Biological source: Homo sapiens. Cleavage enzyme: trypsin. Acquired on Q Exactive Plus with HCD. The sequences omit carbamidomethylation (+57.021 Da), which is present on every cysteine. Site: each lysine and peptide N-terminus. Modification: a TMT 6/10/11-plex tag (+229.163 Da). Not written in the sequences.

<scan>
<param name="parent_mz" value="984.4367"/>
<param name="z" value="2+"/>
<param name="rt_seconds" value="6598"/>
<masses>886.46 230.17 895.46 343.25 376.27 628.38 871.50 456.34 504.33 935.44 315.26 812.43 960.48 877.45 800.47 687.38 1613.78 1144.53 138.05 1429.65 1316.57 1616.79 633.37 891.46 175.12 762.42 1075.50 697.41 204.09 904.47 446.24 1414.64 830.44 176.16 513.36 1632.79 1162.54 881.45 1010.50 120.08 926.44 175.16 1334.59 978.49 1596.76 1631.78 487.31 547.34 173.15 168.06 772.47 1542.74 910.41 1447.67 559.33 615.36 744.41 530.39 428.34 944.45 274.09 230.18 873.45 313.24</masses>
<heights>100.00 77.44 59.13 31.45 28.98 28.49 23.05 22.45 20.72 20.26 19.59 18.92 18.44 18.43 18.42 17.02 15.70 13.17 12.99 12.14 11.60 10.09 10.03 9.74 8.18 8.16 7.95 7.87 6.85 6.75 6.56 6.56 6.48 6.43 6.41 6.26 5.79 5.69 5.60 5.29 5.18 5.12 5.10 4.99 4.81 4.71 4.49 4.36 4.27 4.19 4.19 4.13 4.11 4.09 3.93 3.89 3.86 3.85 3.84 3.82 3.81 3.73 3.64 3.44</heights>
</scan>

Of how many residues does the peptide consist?
Residue count: 12.

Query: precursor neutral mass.
1966.859 Da, which is the difference m/z − 1.00728 multiplied by 2.

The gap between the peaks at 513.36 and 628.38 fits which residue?
Here the gap is 115.02, a match for aspartate (D) with its residue mass of 115.03.

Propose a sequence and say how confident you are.
LLGDS[Phospho]DS[Phospho]EEEQK
Estimated confidence: near certain, 99%

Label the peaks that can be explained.
y(1) (376.27), y(2) (504.33), y(3) (633.37), y(4) (762.42), y(5) (891.46), b(1) (343.25), b(2) (456.34), b(3) (513.36), b(4) (628.38), b(6) (910.41), y(2)-NH3 (487.31), y(3)-H2O (615.36), y(4)-H2O (744.41), y(5)-H2O (873.45), y(6)-H3PO4 (960.48), y(7)-H3PO4 (1075.50), b(5)-H3PO4 (697.41), b(6)-H3PO4 (812.43), a(1) (315.26), a(2) (428.34), precursor-H3PO4^2+ (935.44), intact tag (230.17)

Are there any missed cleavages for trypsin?
No missed sites.

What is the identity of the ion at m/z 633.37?
The signal at m/z 633.37 corresponds to y(3), namely the last 3 residues (EQK), charge 1+.

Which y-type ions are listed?
y1, y2, y3, y4 and y5.

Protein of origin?
HIRA-interacting protein 3 (HIRIP3, Q9BW71), residues 285 to 296.